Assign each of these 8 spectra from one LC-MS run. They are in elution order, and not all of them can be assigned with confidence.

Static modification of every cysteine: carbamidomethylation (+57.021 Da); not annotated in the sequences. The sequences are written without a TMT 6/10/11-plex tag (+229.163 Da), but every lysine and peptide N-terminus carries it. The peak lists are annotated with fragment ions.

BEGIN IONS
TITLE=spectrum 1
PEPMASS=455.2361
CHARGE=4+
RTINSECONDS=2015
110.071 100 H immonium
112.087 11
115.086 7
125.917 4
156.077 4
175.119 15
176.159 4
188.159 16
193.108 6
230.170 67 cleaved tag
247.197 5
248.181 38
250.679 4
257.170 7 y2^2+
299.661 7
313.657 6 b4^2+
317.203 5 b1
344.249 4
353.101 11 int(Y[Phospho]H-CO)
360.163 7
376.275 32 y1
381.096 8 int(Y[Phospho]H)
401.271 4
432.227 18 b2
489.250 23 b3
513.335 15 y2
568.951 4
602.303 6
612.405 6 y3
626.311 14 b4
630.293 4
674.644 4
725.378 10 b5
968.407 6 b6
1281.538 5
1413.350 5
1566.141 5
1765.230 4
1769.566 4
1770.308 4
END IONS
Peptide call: SDGHVY[Phospho]HTVHK, probability 0.80; SDGHVYHT[Phospho]VHK, probability 0.10
Precursor neutral mass: 1816.915 Da

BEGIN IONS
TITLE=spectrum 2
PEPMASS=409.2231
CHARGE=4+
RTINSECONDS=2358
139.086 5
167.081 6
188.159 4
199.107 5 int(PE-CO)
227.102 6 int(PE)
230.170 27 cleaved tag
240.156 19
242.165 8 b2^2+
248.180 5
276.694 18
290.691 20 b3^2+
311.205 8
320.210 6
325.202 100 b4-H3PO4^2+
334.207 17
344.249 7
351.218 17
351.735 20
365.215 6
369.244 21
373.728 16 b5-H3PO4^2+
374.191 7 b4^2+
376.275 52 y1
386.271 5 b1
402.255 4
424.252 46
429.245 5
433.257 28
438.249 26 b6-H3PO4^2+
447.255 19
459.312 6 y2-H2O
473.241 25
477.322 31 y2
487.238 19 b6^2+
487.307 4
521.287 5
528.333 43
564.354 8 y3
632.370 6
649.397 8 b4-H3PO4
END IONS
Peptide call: RPPS[Phospho]PEPSTK, probability 0.99
Modified residues: phosphorylation on S4
Share of listed intensity explained: 50%
Precursor neutral mass: 1632.863 Da
Order taken from the database: P5-E6

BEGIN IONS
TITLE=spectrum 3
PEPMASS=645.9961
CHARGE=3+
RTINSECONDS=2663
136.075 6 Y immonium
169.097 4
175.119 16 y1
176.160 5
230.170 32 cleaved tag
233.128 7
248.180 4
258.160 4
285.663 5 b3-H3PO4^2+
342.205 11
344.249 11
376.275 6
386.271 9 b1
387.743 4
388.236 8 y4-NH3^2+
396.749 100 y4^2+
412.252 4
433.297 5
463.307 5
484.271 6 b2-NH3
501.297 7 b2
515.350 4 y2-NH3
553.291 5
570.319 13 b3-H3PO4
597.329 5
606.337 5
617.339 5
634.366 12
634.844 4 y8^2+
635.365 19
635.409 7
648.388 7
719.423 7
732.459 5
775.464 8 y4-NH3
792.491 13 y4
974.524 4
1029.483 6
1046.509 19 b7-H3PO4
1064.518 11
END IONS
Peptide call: RDS[Phospho]PTYDPYKR, probability 0.99
Modified residues: phosphorylation on S3
Share of listed intensity explained: 60%
Precursor neutral mass: 1934.966 Da
Order taken from the database: P4-D7, P8-K10

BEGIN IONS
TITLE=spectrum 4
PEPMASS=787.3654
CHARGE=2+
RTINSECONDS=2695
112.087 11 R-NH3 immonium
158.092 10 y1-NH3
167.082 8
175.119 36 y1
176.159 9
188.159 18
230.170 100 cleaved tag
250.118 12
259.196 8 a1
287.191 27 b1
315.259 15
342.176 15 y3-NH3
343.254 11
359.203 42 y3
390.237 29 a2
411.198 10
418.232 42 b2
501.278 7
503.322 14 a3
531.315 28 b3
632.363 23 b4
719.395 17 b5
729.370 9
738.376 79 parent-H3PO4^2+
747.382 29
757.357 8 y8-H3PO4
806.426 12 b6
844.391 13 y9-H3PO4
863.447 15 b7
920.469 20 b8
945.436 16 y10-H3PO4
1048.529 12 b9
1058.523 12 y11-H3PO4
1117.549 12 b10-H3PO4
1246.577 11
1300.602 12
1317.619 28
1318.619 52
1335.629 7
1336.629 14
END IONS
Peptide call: GMLTSSGGQS[Phospho]PSR, probability 0.99
Modified residues: phosphorylation on S10
Share of listed intensity explained: 70%
Precursor neutral mass: 1572.716 Da
Order taken from the database: P11-S12

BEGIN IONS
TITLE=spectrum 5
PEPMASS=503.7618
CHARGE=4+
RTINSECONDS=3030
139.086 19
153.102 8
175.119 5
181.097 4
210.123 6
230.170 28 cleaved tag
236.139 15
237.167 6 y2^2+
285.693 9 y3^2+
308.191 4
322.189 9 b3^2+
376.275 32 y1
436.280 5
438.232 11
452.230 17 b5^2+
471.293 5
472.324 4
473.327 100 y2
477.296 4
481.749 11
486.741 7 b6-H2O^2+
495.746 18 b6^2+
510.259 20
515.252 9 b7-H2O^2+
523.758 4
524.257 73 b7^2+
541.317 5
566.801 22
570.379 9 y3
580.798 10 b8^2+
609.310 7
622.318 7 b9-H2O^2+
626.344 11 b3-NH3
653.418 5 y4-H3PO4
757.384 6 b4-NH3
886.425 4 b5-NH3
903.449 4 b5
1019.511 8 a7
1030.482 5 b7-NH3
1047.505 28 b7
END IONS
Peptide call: RQEMESGITT[Phospho]PPK, probability 0.75; RQEMESGIT[Phospho]TPPK, probability 0.25
Precursor neutral mass: 2011.018 Da

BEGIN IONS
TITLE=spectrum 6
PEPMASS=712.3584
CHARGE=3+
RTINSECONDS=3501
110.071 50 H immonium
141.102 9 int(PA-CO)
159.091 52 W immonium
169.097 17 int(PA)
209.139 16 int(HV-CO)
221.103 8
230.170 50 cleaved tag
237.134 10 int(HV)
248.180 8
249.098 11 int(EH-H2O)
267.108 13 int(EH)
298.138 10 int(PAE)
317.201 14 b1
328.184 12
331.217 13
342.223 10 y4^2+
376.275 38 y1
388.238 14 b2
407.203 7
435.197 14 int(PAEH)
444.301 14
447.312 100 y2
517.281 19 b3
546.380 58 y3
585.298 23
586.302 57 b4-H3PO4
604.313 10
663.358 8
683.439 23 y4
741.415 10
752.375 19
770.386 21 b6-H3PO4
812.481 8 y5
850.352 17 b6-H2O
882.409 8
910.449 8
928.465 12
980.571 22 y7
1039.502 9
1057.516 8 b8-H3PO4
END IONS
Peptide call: SAES[Phospho]PSWTPAEHVAK, probability 0.55; SAESPS[Phospho]WTPAEHVAK, probability 0.25; SAESPSWT[Phospho]PAEHVAK, probability 0.15
Precursor neutral mass: 2134.053 Da

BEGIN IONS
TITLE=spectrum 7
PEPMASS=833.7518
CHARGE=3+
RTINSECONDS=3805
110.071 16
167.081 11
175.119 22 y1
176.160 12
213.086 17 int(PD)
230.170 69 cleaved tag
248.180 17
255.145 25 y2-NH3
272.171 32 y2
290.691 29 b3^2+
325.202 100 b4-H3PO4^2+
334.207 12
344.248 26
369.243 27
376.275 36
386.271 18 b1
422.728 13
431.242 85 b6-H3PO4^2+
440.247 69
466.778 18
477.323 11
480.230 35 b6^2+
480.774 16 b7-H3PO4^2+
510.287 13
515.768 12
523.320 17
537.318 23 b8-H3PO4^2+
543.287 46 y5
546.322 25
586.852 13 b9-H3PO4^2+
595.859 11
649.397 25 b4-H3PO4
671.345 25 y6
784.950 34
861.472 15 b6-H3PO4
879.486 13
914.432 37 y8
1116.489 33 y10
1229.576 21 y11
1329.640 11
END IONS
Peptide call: RPPS[Phospho]PDVIVLSDNEQPSSPR, probability 0.99
Modified residues: phosphorylation on S4
Share of listed intensity explained: 63%
Precursor neutral mass: 2498.234 Da
Order taken from the database: S4-D6, V7-V9, S11-D12, N13-E14, P16-S18

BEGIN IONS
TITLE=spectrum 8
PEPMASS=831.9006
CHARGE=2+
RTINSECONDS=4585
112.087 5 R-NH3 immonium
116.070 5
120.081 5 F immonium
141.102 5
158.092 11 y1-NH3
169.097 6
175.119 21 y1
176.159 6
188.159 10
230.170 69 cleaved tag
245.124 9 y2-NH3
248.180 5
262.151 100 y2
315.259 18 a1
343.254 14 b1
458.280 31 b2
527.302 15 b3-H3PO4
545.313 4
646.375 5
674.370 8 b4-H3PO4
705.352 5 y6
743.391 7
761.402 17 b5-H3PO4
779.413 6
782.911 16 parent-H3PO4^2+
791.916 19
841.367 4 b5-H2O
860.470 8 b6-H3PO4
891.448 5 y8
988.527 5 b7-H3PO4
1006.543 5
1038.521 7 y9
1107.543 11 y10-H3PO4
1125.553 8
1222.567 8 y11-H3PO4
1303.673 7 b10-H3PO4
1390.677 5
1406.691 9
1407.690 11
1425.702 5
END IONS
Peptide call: IDS[Phospho]FSVQSLDSR, probability 0.99
Modified residues: phosphorylation on S3
Share of listed intensity explained: 77%
Precursor neutral mass: 1661.787 Da
Order taken from the database: S5-V6, Q7-D10

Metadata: organism=Homo sapiens. Enzyme used for proteolysis: trypsin. Acquisition was done on Q Exactive.